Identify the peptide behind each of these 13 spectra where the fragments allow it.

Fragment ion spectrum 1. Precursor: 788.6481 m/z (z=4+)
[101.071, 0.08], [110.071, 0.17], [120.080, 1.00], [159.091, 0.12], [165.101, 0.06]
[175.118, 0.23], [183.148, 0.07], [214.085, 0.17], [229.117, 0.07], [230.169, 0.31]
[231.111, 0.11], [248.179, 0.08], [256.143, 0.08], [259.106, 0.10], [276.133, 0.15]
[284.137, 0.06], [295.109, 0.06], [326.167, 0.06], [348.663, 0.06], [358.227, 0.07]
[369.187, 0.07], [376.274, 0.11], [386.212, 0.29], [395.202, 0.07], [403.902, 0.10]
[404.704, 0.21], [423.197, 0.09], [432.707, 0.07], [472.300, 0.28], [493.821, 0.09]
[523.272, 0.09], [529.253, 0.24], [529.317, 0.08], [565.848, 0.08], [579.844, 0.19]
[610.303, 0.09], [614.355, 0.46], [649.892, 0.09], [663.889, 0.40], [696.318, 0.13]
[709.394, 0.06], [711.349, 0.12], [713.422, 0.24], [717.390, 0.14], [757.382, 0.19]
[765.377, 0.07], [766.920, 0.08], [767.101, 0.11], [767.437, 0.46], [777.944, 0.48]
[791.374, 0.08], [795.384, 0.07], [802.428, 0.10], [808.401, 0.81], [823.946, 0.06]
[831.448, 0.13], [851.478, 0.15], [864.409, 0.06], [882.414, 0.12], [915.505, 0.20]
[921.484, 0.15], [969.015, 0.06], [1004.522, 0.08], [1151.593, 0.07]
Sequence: [+229.1629]-QLK[+229.1629]DNTC[+57.0215]DVEFQFM[+15.9949]LPTSHPNR [fair, 75%] / other [speculative, 25%]
Ion assignments: 101.071: imm. Q | 110.071: imm. H | 120.080: imm. F | 175.118: y1 | 229.117: VE internal | 230.169: tag ion | 276.133: FQ internal | 295.109: FM[+15.9949] internal | 358.227: b1 | 369.187: y3-NH3 | 386.212: y3 | 404.704: y7^2 | 423.197: FQF internal | 472.300: b4^2 | 523.272: y4 | 529.317: b5^2 | 579.844: b6^2 | 610.303: y5 | 711.349: y6 | 791.374: y7-NH3 | 808.401: y7 | 921.484: y8 | 1004.522: y9-CH4SO | 1151.593: y10-CH4SO

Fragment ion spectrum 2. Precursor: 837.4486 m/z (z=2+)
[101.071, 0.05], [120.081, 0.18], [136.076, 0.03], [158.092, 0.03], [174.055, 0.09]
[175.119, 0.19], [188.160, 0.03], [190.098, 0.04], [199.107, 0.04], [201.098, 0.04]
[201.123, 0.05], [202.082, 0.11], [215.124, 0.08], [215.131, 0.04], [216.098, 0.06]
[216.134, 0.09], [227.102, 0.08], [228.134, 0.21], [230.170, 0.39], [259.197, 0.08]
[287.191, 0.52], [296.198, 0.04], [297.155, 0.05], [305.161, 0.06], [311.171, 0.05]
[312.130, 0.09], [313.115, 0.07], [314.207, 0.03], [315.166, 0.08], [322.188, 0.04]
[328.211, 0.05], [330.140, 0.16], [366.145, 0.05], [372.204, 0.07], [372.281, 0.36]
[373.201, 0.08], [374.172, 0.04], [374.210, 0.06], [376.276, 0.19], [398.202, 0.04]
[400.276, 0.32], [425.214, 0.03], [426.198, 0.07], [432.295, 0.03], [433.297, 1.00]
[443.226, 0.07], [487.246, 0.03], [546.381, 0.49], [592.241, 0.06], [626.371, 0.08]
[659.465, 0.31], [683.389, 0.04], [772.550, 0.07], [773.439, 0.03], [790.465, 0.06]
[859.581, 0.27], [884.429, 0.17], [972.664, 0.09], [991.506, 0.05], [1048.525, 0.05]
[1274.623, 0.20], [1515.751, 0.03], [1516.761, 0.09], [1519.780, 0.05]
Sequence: [+229.1629]-GIPEFW[+31.9898]FTIFR [good, 90%]
Modifications: a TMT 6/10/11-plex tag on the N-terminus and dioxidation on W6 | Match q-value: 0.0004
Ion assignments: 120.081: imm. F | 158.092: y1-NH3 | 175.119: y1 | 230.170: tag ion | 259.197: a1 | 287.191: b1 | 305.161: y2-NH3 | 322.188: y2 | 372.281: a2 | 374.172: PEF internal | 400.276: b2 | 592.241: PEFW[+31.9898] internal | 626.371: b4 | 683.389: y5 | 773.439: b5 | 884.429: y6-NH3 | 991.506: b6 | 1048.525: y7 | 1274.623: y9

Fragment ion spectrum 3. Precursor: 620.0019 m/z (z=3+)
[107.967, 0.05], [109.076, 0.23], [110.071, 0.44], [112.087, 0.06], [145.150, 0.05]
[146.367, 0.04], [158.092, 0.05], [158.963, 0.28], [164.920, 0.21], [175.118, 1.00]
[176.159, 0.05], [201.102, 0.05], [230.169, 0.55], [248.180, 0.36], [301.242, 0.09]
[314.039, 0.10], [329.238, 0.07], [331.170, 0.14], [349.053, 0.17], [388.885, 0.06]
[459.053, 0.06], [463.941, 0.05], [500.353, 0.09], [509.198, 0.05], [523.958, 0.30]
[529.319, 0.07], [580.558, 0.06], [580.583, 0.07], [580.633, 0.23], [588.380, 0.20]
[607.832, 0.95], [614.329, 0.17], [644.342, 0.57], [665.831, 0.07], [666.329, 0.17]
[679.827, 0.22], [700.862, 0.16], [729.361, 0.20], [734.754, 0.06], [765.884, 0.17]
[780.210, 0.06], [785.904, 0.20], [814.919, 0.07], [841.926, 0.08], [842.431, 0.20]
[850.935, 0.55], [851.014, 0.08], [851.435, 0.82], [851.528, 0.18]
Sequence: [+229.1629]-VEADIAGHGQEVLIR + a sodium ion in place of a proton (+21.982 Da) (site open) [good, 90%]
Ion assignments: 110.071: imm. H | 112.087: imm. R-NH3 | 158.092: y1-NH3 | 175.118: y1 | 230.169: tag ion | 301.242: a1 | 329.238: b1 | 500.353: y4 | 529.319: b3 | 607.832: y11^2 | 614.329: precursor-NH3^3 | 644.342: b4 | 679.827: b11^2 | 700.862: y13^2 | 729.361: b12^2 | 785.904: b13^2

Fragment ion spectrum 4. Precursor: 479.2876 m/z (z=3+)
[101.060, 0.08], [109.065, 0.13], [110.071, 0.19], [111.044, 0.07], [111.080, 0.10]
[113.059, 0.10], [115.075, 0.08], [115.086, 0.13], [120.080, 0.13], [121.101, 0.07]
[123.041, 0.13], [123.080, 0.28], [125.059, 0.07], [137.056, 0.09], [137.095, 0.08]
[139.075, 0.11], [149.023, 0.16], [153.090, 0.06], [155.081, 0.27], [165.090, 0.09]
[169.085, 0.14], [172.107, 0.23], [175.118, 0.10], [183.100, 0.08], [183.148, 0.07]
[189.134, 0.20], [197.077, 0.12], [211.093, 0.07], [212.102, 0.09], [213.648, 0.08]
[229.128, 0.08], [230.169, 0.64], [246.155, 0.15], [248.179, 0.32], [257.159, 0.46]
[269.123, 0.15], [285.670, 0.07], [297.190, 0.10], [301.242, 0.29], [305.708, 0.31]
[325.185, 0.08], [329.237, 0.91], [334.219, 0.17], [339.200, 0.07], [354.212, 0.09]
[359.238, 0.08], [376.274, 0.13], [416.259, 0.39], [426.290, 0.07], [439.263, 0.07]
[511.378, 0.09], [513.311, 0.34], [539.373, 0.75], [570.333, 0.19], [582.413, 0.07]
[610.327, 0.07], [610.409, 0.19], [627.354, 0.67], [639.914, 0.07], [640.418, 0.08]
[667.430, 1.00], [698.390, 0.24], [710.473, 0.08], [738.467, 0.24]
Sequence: [+229.1629]-VPLAGAAGGPGIGR[+14.0157] [good, 90%]
Modifications: a TMT 6/10/11-plex tag on the N-terminus and methylation on R14 | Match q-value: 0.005
Ion assignments: 155.081: GP internal | 172.107: y1-NH3 | 189.134: y1 | 212.102: GGP internal | 229.128: y2-NH3 | 230.169: tag ion | 246.155: y2 | 257.159: y5^2 | 269.123: GGPG internal | 285.670: y6^2 | 301.242: a1 | 325.185: GPGI internal | 329.237: b1 | 339.200: PLAG internal | 359.238: y3 | 416.259: y4 | 426.290: b2 | 511.378: a3 | 513.311: y5 | 539.373: b3 | 570.333: y6 | 582.413: a4 | 610.327: y7-NH3 | 610.409: b4 | 627.354: y7 | 667.430: b5 | 698.390: y8 | 710.473: a6 | 738.467: b6

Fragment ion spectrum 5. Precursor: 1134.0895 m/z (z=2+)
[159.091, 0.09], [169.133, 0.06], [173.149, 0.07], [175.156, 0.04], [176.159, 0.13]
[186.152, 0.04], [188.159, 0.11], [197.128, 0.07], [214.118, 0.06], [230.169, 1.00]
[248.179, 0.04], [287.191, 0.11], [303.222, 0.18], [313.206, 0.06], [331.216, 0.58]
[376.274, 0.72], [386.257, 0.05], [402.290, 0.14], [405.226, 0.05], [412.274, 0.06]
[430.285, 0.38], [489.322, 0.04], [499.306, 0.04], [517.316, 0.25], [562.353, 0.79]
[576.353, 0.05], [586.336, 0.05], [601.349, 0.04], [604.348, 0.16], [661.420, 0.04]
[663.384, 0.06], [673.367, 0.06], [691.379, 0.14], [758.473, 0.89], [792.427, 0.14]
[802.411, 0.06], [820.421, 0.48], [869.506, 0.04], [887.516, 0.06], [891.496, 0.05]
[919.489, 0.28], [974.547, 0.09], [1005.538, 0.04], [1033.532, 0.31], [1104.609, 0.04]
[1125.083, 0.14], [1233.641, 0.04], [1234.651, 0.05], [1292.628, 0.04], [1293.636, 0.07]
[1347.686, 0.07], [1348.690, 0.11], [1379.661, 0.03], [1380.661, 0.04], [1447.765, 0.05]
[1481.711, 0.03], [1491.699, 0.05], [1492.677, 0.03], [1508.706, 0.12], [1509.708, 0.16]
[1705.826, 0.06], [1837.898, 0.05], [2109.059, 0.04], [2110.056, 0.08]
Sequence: [+229.1629]-TVSSSEVNVC[+57.0215]SEPVWK[+229.1629] picked at isotope +1 [good, 90%]
Modifications: a TMT 6/10/11-plex tag on the N-terminus, carbamidomethylation on C10 and a TMT 6/10/11-plex tag on K16
Ion assignments: 159.091: imm. W | 169.133: PV-CO internal | 197.128: PV internal | 214.118: VN internal | 230.169: tag ion | 303.222: a1 | 331.216: b1 | 376.274: y1 | 402.290: a2 | 412.274: b2-H2O | 430.285: b2 | 489.322: a3 | 499.306: b3-H2O | 517.316: b3 | 562.353: y2 | 576.353: a4 | 586.336: b4-H2O | 604.348: b4 | 661.420: y3 | 663.384: a5 | 673.367: b5-H2O | 691.379: b5 | 758.473: y4 | 792.427: a6 | 802.411: b6-H2O | 820.421: b6 | 869.506: y5-H2O | 887.516: y5 | 891.496: a7 | 919.489: b7 | 974.547: y6 | 1005.538: a8 | 1033.532: b8 | 1125.083: precursor-NH3^2 | 1233.641: y8 | 1234.651: y8 13C | 1292.628: b10 | 1293.636: b10 13C | 1347.686: y9 | 1348.690: y9 13C | 1379.661: b11 | 1380.661: b11 13C | 1508.706: b12 | 1509.708: b12 13C

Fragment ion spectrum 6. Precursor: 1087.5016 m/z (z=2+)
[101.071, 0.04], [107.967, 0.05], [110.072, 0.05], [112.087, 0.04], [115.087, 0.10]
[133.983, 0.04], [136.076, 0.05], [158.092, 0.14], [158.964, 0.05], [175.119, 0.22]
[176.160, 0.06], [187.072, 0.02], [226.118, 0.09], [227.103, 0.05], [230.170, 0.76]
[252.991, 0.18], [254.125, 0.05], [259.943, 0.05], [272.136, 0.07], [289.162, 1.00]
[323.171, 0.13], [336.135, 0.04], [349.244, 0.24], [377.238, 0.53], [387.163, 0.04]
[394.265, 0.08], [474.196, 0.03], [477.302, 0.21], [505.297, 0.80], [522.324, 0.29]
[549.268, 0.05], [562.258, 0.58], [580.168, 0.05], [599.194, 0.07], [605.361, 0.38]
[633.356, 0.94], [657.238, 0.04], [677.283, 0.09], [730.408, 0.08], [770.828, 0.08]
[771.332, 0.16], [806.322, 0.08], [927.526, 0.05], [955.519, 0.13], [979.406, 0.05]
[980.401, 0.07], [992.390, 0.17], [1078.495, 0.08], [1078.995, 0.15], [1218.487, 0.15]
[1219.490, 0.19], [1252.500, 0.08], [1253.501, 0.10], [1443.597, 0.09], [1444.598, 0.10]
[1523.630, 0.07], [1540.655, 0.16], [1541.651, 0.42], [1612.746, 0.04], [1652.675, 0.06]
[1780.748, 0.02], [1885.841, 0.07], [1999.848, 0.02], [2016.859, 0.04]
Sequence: [+229.1629]-FQQPPQPEGEEDASDGGR picked at isotope +1 [firm, 99%]
Modifications: a TMT 6/10/11-plex tag on the N-terminus | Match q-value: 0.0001
Ion assignments: 101.071: imm. Q | 112.087: imm. R-NH3 | 158.092: y1-NH3 | 175.119: y1 | 187.072: EG internal | 226.118: QP internal | 227.103: PE internal | 230.170: tag ion | 272.136: y3-NH3 | 289.162: y3 | 323.171: QPP internal | 349.244: a1 | 377.238: b1 | 387.163: y4-NH3 | 474.196: y5-NH3 | 477.302: a2 | 505.297: b2 | 549.268: PPQPE internal | 562.258: y6 | 605.361: a3 | 633.356: b3 | 657.238: PEGEED internal | 677.283: y7 | 730.408: b4 | 770.828: y15^2 | 771.332: y15^2 13C | 806.322: y8 | 927.526: a6 | 955.519: b6 | 992.390: y10 | 1078.495: precursor-NH3^2 | 1078.995: precursor-NH3^2 13C | 1218.487: y12 | 1219.490: y12 13C | 1443.597: y14 | 1444.598: y14 13C | 1523.630: y15-NH3 | 1540.655: y15 | 1541.651: y15 13C

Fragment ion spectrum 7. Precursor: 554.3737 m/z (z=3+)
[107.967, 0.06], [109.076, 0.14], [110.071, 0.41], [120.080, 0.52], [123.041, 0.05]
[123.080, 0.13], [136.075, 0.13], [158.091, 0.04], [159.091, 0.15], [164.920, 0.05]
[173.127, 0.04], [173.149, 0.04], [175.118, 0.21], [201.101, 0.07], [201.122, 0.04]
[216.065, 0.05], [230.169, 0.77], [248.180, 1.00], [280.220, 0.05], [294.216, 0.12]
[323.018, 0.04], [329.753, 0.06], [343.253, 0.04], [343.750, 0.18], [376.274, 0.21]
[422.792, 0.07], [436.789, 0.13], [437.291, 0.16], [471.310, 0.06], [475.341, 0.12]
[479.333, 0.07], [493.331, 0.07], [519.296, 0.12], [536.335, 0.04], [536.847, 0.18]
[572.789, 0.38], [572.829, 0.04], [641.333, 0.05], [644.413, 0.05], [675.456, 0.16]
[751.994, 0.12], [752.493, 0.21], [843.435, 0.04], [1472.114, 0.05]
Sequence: [+229.1629]-K[+229.1629]VWLSIVK[+229.1629] picked at isotope +1 [firm, 99%]
Modifications: a TMT 6/10/11-plex tag on the N-terminus, a TMT 6/10/11-plex tag on K1 and a TMT 6/10/11-plex tag on K8 | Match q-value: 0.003
Ion assignments: 159.091: imm. W | 230.169: tag ion | 294.216: b1^2 | 343.750: b2^2 | 376.274: y1 | 436.789: b3^2 | 437.291: b3^2 13C | 475.341: y2 | 493.331: b4^2 | 536.847: b5^2 | 675.456: y4

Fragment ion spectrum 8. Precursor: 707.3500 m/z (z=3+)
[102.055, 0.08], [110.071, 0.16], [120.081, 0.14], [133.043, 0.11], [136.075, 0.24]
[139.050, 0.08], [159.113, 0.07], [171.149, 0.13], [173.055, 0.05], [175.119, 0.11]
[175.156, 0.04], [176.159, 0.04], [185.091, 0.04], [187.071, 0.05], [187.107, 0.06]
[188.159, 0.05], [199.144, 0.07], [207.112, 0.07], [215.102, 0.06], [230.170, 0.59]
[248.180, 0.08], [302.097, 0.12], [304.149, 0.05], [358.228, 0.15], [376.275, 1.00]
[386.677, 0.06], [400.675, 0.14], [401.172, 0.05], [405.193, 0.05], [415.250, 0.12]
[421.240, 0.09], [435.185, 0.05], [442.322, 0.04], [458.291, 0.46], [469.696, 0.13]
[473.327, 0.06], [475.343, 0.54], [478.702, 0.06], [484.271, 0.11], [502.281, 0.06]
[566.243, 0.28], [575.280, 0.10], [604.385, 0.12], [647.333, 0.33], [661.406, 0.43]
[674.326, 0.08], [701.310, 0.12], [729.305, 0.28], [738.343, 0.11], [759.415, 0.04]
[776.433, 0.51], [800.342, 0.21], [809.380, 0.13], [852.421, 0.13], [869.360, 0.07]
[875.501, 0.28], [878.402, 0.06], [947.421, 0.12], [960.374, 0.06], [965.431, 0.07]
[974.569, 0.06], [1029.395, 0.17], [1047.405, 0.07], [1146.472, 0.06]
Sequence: [+229.1629]-QGC[+57.0215]YAC[+47.9847]SVVVDGEVK[+229.1629] [good, 90%]
Modifications: a TMT 6/10/11-plex tag on the N-terminus, carbamidomethylation on C3, trioxidation on C6 and a TMT 6/10/11-plex tag on K15 | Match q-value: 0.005
Ion assignments: 102.055: imm. E | 133.043: imm. C(cam) | 136.075: imm. Y | 159.113: SV-CO internal | 171.149: VV-CO internal | 173.055: DG internal | 187.071: GE internal | 187.107: SV internal | 199.144: VV internal | 215.102: VD internal | 230.170: tag ion | 302.097: DGE internal | 358.228: b1 | 376.275: y1 | 415.250: b2 | 475.343: y2 | 575.280: b3 | 604.385: y3 | 647.333: y10-H2O^2 | 661.406: y4 | 738.343: b4 | 776.433: y5 | 809.380: b5 | 875.501: y6 | 960.374: b6 | 974.569: y7 | 1029.395: b7-H2O | 1047.405: b7 | 1146.472: b8

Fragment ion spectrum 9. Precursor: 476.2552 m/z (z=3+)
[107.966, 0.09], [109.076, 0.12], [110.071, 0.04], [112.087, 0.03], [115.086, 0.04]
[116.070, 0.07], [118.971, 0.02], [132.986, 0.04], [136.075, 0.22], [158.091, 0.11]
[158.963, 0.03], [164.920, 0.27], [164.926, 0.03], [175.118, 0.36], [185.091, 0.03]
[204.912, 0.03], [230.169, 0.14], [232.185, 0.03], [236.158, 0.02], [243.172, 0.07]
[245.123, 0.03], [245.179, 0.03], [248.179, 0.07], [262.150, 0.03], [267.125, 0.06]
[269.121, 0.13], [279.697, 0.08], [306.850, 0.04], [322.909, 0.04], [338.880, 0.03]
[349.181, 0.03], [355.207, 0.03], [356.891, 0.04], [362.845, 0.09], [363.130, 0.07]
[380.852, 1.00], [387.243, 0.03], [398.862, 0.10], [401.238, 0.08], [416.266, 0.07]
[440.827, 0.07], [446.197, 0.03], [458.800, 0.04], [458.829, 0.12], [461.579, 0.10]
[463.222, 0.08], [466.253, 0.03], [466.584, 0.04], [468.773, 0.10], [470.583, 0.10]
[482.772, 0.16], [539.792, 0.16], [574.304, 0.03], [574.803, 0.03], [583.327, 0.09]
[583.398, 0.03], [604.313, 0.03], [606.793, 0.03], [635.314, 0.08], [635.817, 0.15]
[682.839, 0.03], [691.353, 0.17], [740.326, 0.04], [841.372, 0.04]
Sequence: [+229.1629]-AR[+28.0313]TTNYNSSR [good, 85%] / other [speculative, 15%]
Modifications: a TMT 6/10/11-plex tag on the N-terminus and dimethylation on R2
Ion assignments: 112.087: imm. R-NH3 | 136.075: imm. Y | 158.091: y1-NH3 | 175.118: y1 | 230.169: tag ion | 243.172: b2^2 | 245.123: y2-NH3 | 262.150: y2 | 349.181: y3 | 401.238: b5^2 | 446.197: y4-NH3 | 463.222: y4 | 470.583: precursor-NH3^3 | 482.772: b6^2 | 539.792: b7^2 | 574.304: b8-H2O^2 | 574.803: b8-H2O^2 13C | 740.326: y6 | 841.372: y7

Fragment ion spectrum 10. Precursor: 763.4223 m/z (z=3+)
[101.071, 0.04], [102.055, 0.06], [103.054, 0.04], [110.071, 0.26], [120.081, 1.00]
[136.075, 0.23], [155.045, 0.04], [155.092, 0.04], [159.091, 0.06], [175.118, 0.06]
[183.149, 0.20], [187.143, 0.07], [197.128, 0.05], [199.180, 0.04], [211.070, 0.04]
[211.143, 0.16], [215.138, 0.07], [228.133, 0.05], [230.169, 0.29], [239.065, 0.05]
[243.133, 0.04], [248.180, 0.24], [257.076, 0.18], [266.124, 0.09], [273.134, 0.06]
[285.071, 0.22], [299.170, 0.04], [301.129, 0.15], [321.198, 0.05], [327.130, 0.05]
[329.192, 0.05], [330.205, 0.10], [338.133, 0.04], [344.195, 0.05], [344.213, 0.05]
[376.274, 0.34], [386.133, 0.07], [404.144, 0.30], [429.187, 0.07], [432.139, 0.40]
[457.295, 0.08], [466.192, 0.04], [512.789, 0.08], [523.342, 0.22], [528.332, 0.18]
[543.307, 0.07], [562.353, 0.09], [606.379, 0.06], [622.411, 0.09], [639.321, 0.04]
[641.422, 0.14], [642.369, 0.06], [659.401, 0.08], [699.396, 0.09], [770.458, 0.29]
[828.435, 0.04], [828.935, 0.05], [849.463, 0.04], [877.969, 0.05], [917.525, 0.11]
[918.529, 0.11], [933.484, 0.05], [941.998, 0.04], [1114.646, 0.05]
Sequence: [+229.1629]-NIAIEFLTLENEM[+15.9949]FK[+229.1629] picked at isotope +2 [firm, 98%]
Modifications: a TMT 6/10/11-plex tag on the N-terminus, oxidation on M13 and a TMT 6/10/11-plex tag on K15 | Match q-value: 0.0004
Ion assignments: 102.055: imm. E | 120.081: imm. F | 230.169: tag ion | 344.213: b1 | 376.274: y1 | 457.295: b2 | 523.342: y2 | 528.332: b3 | 606.379: y3-CH4SO | 641.422: b4 | 770.458: b5 | 849.463: y5-CH4SO | 917.525: b6 | 918.529: b6 13C

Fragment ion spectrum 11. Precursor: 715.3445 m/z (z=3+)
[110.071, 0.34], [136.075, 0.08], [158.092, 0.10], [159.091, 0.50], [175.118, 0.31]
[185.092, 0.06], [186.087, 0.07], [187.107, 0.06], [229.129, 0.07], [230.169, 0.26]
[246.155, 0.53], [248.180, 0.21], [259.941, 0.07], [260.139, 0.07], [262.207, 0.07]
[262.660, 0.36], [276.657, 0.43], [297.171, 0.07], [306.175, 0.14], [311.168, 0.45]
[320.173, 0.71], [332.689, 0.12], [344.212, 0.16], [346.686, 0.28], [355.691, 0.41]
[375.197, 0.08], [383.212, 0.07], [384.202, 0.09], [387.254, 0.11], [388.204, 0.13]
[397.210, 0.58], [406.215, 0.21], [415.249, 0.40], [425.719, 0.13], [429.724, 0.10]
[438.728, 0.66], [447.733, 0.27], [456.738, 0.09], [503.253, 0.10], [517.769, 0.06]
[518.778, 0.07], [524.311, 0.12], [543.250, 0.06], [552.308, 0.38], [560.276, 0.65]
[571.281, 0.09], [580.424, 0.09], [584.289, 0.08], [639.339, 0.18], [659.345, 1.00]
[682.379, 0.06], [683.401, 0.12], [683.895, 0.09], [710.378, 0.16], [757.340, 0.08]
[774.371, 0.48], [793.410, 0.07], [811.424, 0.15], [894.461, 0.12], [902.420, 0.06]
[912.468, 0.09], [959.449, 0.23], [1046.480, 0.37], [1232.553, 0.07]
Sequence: [+229.1629]-NAHSATTWSGQDVGGAEAR [fair, 75%] / other [speculative, 25%]
Ion assignments: 110.071: imm. H | 158.092: y1-NH3 | 159.091: imm. W | 175.118: y1 | 186.087: GQ internal | 229.129: y2-NH3 | 230.169: tag ion | 246.155: y2 | 276.657: b3^2 | 311.168: b4-H2O^2 | 320.173: b4^2 | 344.212: b1 | 346.686: b5-H2O^2 | 355.691: b5^2 | 375.197: y3 | 387.254: a2 | 397.210: b6-H2O^2 | 406.215: b6^2 | 415.249: b2 | 447.733: b7-H2O^2 | 456.738: b7^2 | 503.253: y5 | 524.311: a3 | 543.250: y6-NH3 | 552.308: b3 | 560.276: y6 | 584.289: b9-H2O^2 | 639.339: b4 | 659.345: y7 | 682.379: a5 | 710.378: b5 | 757.340: y8-NH3 | 774.371: y8 | 793.410: b6-H2O | 811.424: b6 | 894.461: b7-H2O | 912.468: b7 | 959.449: y10 | 1046.480: y11 | 1232.553: y12

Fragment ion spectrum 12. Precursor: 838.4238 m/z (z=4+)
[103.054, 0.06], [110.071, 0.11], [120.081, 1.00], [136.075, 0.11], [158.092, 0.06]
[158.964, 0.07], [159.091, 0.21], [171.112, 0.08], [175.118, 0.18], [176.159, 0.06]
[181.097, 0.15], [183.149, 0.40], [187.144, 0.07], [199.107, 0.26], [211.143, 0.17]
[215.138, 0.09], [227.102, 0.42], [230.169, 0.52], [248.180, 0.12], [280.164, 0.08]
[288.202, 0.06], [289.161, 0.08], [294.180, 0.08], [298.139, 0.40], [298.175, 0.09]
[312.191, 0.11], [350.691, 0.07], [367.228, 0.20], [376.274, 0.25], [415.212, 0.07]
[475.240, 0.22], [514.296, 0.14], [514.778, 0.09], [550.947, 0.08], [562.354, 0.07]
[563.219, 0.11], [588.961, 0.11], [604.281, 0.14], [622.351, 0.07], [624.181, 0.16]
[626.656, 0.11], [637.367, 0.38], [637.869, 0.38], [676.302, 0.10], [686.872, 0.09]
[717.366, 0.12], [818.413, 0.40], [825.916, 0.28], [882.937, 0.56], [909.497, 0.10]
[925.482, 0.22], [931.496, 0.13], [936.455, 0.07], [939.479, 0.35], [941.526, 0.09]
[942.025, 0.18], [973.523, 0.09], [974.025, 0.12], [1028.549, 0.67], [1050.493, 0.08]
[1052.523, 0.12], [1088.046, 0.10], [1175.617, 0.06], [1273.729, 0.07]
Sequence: [+229.1629]-HFWEGK[+229.1629]EYDNLPEAFPITLEWGGR picked at isotope +1 [firm, 99%]
Modifications: a TMT 6/10/11-plex tag on the N-terminus and a TMT 6/10/11-plex tag on K6 | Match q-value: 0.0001
Ion assignments: 110.071: imm. H | 120.081: imm. F | 136.075: imm. Y | 158.092: y1-NH3 | 159.091: imm. W | 175.118: y1 | 183.149: LP-CO internal | 187.144: IT-CO internal | 199.107: PE-CO internal | 211.143: LP internal | 215.138: IT internal | 227.102: PE internal | 230.169: tag ion | 289.161: y3 | 294.180: PIT-H2O internal | 298.139: PEA internal | 312.191: PIT internal | 350.691: b3^2 | 367.228: b1 | 415.212: b4^2 | 475.240: y4 | 514.296: b2 | 514.778: y9^2 | 550.947: b9^3 | 588.961: b10^3 | 604.281: y5 | 622.351: b6^2 | 626.656: b11^3 | 686.872: b7^2 | 717.366: y6 | 818.413: y7 | 825.916: b9^2 | 882.937: b10^2 | 931.496: y8 | 939.479: b11^2 | 1028.549: y9 | 1052.523: b13^2 | 1088.046: b14^2 | 1175.617: y10

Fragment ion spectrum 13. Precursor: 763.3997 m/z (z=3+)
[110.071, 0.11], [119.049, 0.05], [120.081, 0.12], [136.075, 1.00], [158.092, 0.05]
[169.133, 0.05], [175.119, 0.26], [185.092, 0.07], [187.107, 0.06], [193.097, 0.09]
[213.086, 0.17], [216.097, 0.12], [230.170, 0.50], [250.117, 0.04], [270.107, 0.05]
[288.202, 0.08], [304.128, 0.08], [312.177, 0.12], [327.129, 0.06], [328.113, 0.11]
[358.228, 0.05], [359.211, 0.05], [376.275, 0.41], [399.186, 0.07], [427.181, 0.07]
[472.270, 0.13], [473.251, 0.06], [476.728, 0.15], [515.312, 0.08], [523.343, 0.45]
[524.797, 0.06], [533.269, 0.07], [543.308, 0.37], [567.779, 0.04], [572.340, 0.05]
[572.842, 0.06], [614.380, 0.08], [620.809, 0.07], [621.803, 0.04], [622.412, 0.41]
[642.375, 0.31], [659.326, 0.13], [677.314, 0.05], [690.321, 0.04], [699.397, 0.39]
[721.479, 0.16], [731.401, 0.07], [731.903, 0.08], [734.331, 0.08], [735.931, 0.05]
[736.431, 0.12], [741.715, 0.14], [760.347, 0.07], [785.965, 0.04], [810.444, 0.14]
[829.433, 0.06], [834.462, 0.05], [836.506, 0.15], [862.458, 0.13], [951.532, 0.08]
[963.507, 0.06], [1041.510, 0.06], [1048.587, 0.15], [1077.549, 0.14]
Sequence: [+229.1629]-GANAVGYTNYPDN[+0.9840]VVFK[+229.1629] [firm, 99%]
Modifications: a TMT 6/10/11-plex tag on the N-terminus, deamidation on N13 and a TMT 6/10/11-plex tag on K17 | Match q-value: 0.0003
Ion assignments: 120.081: imm. F | 136.075: imm. Y | 185.092: PD-CO internal | 213.086: PD internal | 216.097: TN internal | 230.170: tag ion | 328.113: PDN[+0.9840] internal | 358.228: b2 | 376.275: y1 | 427.181: PDN[+0.9840]V internal | 472.270: b3 | 515.312: a4 | 523.343: y2 | 524.797: y7^2 | 543.308: b4 | 614.380: a5 | 622.412: y3 | 642.375: b5 | 699.397: b6 | 721.479: y4 | 834.462: a7 | 836.506: y5 | 862.458: b7 | 951.532: y6 | 963.507: b8 | 1048.587: y7 | 1077.549: b9

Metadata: organism=Mus musculus. The sample: material: CD4+ T cell blasts; extract: streptavidin affinity purification; mixed: p110δ-AviTag vs control pull-down, unstimulated vs TCR-stimulated. The protease here was trypsin. Setup: Q Exactive Plus, HCD.